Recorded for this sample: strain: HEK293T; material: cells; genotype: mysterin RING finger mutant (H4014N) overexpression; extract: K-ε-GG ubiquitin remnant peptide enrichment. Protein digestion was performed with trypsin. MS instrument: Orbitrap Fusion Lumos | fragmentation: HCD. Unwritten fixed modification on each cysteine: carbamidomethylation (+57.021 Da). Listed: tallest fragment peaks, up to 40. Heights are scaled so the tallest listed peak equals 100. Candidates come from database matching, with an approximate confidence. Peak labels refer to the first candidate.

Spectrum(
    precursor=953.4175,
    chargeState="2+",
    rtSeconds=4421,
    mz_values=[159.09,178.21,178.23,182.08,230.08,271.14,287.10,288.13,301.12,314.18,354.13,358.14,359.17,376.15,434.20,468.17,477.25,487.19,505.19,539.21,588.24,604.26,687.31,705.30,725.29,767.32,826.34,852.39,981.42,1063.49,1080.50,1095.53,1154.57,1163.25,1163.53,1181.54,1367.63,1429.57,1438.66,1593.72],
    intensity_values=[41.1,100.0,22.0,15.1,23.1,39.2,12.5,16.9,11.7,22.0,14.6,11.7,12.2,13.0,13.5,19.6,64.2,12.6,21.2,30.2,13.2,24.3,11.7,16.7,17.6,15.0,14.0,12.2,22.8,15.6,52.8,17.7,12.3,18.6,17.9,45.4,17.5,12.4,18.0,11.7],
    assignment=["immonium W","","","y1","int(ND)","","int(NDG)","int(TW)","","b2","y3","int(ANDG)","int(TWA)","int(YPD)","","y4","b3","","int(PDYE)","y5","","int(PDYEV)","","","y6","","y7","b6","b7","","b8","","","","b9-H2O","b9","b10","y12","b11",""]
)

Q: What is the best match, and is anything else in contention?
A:
* AK(gg)YPDYEVTWANDGY	very strong

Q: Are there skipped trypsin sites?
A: No site was missed.

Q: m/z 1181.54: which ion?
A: The peak at m/z 1181.54 is the ion b9, which here means the first 9 residues (AKYPDYEVT), charge 1+.

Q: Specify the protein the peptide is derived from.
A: 14 kDa phosphohistidine phosphatase (PHPT1, Q9NRX4), residues 111 to 125.